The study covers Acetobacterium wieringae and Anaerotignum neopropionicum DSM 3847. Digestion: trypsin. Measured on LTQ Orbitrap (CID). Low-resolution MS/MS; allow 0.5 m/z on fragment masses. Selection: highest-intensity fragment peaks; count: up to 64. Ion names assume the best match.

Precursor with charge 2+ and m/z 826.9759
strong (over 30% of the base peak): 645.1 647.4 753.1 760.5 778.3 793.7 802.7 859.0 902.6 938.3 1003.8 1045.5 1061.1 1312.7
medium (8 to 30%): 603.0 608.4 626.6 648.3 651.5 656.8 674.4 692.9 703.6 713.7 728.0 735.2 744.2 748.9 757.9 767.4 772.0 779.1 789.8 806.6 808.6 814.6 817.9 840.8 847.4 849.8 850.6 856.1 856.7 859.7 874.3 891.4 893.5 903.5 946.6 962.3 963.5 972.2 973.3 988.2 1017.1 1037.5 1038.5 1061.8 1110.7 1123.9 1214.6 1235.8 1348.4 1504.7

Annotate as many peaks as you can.
760.5: y8; 847.4: y9 +S; 946.6: y10 +V; 1045.5: y11 +V; 1312.7: y14 +PAV; 608.4: b6; 806.6: b8 +VV; 893.5: b9 +S; 1235.8: b13; 817.9: precursor-H2O++

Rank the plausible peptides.
LNIPAVVVSGGPMLTGK (almost certain)

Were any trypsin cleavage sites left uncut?
No, none.

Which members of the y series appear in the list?
y8, y9, y10, y11 and y14.

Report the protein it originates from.
Dihydroxy-acid dehydratase (ilvD, A0ABY6HBK0, Acetobacterium wieringae), residues 133 to 149.

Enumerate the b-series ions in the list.
b6, b8, b9 and b13.